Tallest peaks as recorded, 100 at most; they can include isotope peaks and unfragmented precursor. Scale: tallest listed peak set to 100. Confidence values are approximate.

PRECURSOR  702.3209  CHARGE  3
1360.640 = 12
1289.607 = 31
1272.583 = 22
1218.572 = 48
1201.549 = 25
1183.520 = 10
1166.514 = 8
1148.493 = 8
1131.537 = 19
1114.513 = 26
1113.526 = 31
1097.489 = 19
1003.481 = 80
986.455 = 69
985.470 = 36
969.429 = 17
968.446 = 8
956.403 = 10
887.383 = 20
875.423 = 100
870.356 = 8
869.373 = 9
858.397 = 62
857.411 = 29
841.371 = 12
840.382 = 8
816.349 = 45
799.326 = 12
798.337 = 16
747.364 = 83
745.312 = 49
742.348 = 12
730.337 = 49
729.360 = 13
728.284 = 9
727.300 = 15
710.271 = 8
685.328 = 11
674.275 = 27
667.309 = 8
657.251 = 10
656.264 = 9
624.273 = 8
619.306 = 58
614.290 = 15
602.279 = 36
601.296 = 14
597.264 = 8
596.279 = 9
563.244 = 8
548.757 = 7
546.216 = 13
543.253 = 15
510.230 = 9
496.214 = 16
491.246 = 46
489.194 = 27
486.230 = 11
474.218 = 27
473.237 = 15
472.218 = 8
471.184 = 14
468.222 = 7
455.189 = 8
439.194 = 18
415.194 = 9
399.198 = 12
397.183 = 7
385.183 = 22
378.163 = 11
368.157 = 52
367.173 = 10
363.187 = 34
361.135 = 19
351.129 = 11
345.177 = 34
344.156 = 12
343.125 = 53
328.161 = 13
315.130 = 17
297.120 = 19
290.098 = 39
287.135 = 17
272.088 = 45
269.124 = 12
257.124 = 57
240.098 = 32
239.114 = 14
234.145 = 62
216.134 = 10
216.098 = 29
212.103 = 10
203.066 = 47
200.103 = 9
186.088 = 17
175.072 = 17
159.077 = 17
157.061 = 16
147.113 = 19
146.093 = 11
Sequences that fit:
  SDSAQGQAAASQQQQQQESK (confidence 99%)
Modified residues: none | Elemental formula: C81H133N29O37 | Calculated mass: 2103.9417 Da | Precursor error: -0.4 ppm | Share of listed intensity explained: 79% | Bonds covered: 18 of 19 | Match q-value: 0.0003 | Protein: ABC uptake transporter, substrate-binding protein (NVIE_024150, A0A060HND3) | Protein positions: 33-52 | Species: Nitrososphaera viennensis | Precursor neutral mass: 2103.941 Da | Residues whose order the peaks leave open: S1-D2
Peak labels: 875.423: y7; 747.364: y6; 1003.481: y8; 986.455: y8-NH3; 858.397: y7-NH3; 234.145: y2; 619.306: y5; 257.124: int. QQ; 343.125: b4-H2O; 730.337: y6-NH3; 745.312: b8; 1218.572: y10; 203.066: b2; 491.246: y4; 816.349: b9; 272.088: b3-H2O; 290.098: b3; 602.279: y5-NH3; 985.470: y8-H2O; 345.177: y3-H2O; 363.187: y3; 1113.526: y9-H2O; 1289.607: y11; 216.098: int. SQ; 857.411: y7-H2O; 489.194: b5; 474.218: y4-NH3; 674.275: b7; 1114.513: y9-NH3; 1201.549: y10-NH3; 1272.583: y11-NH3; 385.183: int. QQQ; 887.383: b10; 361.135: b4; 1131.537: y9; 147.113: y1; 287.135: int. SAQ; 186.088: int. QG; 159.077: int. SA; 175.072: a2; 798.337: b9-H2O; 727.300: b8-H2O; 473.237: y4-H2O; 471.184: b5-H2O; 601.296: y5-H2O; 328.161: int. GQAA; 546.216: b6; 729.360: y6-H2O; 344.156: int. SQQ; 799.326: b9-NH3; 269.124: int. SAQ-H2O; 1360.640: y12; 657.251: b7-NH3; 216.134: y2-H2O; 956.403: b11-H2O; 728.284: b8-NH3; 200.103: int. AQ; 656.264: b7-H2O; 869.373: b10-H2O; 415.194: int. ASQQ; 870.356: b10-NH3; 472.218: int. SQQQ

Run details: Sample: Nitrososphaera viennensis EN76. Sample conditions: strain: EN76; material: membrane fraction; medium: freshwater medium with ammonium chloride and pyruvate; setting: continuous bioreactor culture; extract: n-dodecyl-beta-D-maltoside solubilised membrane proteins, gel bands. Proteolytic enzyme: trypsin. Measurements were performed with Q Exactive HF as the instrument. Multiply charged fragments may be listed at their singly charged m/z, since the data were charge-deconvoluted.